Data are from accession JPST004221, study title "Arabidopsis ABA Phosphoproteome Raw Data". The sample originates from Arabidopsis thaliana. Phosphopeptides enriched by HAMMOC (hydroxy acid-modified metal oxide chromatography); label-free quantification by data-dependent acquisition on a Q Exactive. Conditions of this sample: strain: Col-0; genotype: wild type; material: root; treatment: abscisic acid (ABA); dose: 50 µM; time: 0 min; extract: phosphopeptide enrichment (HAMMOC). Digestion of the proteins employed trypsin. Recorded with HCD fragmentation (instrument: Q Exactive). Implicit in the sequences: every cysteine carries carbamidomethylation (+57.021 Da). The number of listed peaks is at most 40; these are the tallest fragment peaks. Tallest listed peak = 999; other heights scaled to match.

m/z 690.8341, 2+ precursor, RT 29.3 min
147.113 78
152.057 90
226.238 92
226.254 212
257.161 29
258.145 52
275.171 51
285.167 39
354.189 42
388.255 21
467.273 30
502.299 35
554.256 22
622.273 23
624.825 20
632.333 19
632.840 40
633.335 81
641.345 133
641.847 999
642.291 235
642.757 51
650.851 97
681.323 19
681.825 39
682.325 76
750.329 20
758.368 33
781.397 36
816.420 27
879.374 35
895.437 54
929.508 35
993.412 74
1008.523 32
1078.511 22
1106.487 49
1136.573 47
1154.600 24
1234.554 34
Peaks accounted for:
m/z 147.11: y1
m/z 275.17: y2
m/z 388.26: y3
m/z 502.30: y4
m/z 816.42: y8
m/z 929.51: y9
m/z 285.17: b2
m/z 622.27: b5
m/z 750.33: b7
m/z 879.37: b8
m/z 993.41: b9
m/z 1106.49: b10
m/z 1234.55: b11
m/z 257.16: y2-18
m/z 258.15: y2-17
m/z 354.19: b3-98
m/z 467.27: b4-98
m/z 781.40: b8-98
m/z 895.44: b9-98
m/z 1008.52: b10-98
m/z 1136.57: b11-98
m/z 1078.51: a10
m/z 641.85: parent-98^2
m/z 681.83: parent-18^2
m/z 682.33: parent-17^2
Candidates, best first:
1. RQS(+79.97)LGGAENLQK (confidence 0.99)
Monoisotopic mass: 1379.6558 Da
Mass error: -1.6 ppm
Cleavages seen: 9 of 11
Measured neutral mass: 1379.654 Da
Order taken from the database: R1-Q2, G6-A7